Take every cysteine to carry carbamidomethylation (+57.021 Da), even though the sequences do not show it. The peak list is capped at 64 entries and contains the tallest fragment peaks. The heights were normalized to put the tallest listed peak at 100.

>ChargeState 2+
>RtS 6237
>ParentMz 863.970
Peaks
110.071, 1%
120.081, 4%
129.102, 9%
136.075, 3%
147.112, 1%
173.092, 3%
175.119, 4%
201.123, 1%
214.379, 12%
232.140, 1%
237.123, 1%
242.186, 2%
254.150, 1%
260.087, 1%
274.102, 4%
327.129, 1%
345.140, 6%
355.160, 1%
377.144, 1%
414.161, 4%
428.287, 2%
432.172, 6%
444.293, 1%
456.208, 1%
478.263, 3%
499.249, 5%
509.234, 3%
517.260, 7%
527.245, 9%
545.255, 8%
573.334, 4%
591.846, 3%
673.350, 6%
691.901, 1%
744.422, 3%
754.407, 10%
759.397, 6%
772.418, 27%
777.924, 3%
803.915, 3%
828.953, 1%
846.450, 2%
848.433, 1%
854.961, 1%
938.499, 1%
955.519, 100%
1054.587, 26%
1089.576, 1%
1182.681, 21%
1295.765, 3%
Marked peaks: 175.119 [y1]; 232.140 [y2]; 444.293 [y4]; 573.334 [y5]; 759.397 [y7]; 955.519 [y9]; 478.263 [y9^2]; 1054.587 [y10]; 1182.681 [y11]; 591.846 [y11^2]; 1295.765 [y12]; 691.901 [y13^2]; 777.924 [y15^2]; 173.092 [b2]; 345.140 [b4]; 432.172 [b5]; 545.255 [b6]; 673.350 [b7]; 772.418 [b8]; 938.499 [y9-NH3]; 327.129 [b4-H2O]; 414.161 [b5-H2O]; 527.245 [b6-H2O]; 754.407 [b8-H2O]; 517.260 [a6]; 744.422 [a8]; 854.961 [precursor-H2O^2]; 201.123 [internal SI]; 242.186 [internal IK]; 254.150 [internal PVG]; 260.087 [internal GDS]; 274.102 [internal TGD]; 428.287 [internal SIKV]
Call: ATGDSIKVPVGEEVLGR
Conf.: 0.99
Mods: none | Formula: C74H127N21O26 | Intensity explained: 84% | Order not shown by the fragments: A1-T2, G3-D4, P9-V10, G11-E12, V14-L15

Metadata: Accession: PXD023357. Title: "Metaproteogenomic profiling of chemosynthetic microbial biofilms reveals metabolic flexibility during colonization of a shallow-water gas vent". Sample details: organism: microbial mat metagenome (Epsilon- and Gammaproteobacteria); material: filamentous microbial biofilm; setting: shallow-water marine gas vent, about 3 m depth; extract: total protein, Laemmli buffer and urea, in-gel trypsin digest; method: label-free nanoLC-MS/MS, C18, Q Exactive HF, data-dependent acquisition. Digest: trypsin.